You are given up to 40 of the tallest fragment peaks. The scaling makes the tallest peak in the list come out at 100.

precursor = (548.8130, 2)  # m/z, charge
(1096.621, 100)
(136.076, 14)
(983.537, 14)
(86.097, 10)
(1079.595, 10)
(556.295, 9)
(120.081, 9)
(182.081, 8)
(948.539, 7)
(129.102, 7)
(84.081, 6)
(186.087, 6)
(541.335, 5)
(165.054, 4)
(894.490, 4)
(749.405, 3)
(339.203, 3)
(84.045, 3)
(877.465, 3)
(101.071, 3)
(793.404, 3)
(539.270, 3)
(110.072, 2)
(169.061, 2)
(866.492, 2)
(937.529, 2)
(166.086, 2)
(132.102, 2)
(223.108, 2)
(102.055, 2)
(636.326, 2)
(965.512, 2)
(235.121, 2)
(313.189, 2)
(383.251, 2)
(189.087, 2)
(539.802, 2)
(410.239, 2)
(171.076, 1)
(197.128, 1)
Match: RQRDPLQAL
Posterior probability: 0.90
Next best: nothing close
Modifications: none; Calculated mass: 1095.6149 Da; Error: -3.1 ppm; Protein match: Nephrocystin-1 (NPHP1, O15259); Residues: 5-13; Organism: Homo sapiens; Observed mass: 1095.611 Da; Order not fixed by the main ion series: R1-D4, P5-Q7
Assignments:
m/z 84.045: Q-NH3 immonium
m/z 86.097: L/I immonium
m/z 101.071: Q immonium
m/z 132.102: y(1)
m/z 313.189: y(3)-H2O
m/z 539.270: b(4)-NH3
m/z 539.802: precursor-H2O 2+
m/z 541.335: y(5)
m/z 556.295: b(4)
m/z 636.326: b(5)-NH3
m/z 749.405: b(6)-NH3
m/z 866.492: a(7)
m/z 877.465: b(7)-NH3
m/z 894.490: b(7)
m/z 1096.621: precursor

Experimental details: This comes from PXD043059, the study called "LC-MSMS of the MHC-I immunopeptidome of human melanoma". Sample species: Homo sapiens. The sample: extract: MHC class I immunoprecipitated peptides. Take into account that no protease digestion was applied to these peptides. Recorded on orbitrap.